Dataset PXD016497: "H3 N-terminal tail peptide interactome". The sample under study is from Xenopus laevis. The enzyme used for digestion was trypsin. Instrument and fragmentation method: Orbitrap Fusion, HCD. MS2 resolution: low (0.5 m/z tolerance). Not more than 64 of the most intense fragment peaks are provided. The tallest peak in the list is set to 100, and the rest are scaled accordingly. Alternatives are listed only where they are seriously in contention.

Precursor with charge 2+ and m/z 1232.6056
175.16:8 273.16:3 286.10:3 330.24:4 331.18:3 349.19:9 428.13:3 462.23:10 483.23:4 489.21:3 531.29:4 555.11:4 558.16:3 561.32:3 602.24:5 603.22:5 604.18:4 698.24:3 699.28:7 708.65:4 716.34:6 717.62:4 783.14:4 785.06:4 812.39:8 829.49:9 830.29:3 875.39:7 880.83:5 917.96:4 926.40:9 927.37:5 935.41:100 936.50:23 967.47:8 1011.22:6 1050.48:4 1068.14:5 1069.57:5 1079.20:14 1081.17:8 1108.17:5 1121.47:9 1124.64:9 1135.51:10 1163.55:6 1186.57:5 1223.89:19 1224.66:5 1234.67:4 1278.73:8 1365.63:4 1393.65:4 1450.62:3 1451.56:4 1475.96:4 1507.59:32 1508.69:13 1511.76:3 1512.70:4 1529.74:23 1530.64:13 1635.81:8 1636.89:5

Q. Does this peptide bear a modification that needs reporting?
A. Negative.

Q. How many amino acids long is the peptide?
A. 23 residues.

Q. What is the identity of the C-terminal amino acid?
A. Arginine [R].

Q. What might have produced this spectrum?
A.
- TDINSANLKGGDDLDPNYVLSSR - 99%

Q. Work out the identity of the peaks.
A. 175.16 [y1]; 330.24 [b3]; 349.19 [y3]; 462.23 [y4]; 531.29 [b5]; 561.32 [y5]; 602.24 [b6]; 698.24 [b7-H2O]; 699.28 [b7-NH3]; 716.34 [b7]; 812.39 [b8-NH3]; 829.49 [b8]; 830.29 [b8 iso1]; 935.41 [y8]; 936.50 [y8 iso1]; 967.47 [y18^2]; 1011.22 [y19^2]; 1050.48 [y9]; 1068.14 [y20^2]; 1124.64 [y21^2]; 1163.55 [y10]; 1186.57 [b12]; 1223.89 [precursor-H2O^2]; 1278.73 [y11]; 1393.65 [y12]; 1450.62 [y13]; 1507.59 [y14]; 1508.69 [y14 iso1]; 1511.76 [b15-H2O]; 1512.70 [b15-NH3]; 1529.74 [b15]; 1530.64 [b15 iso1]; 1635.81 [y15]; 1636.89 [y15 iso1]

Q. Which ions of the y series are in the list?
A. y1, y3, y4, y5, y8, y9, y10, y11, y12, y13, y14, y15, y18, y19, y20 and y21.

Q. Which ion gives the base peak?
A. m/z 935.41 represents y8, namely the last 8 residues (PNYVLSSR), charge 1+.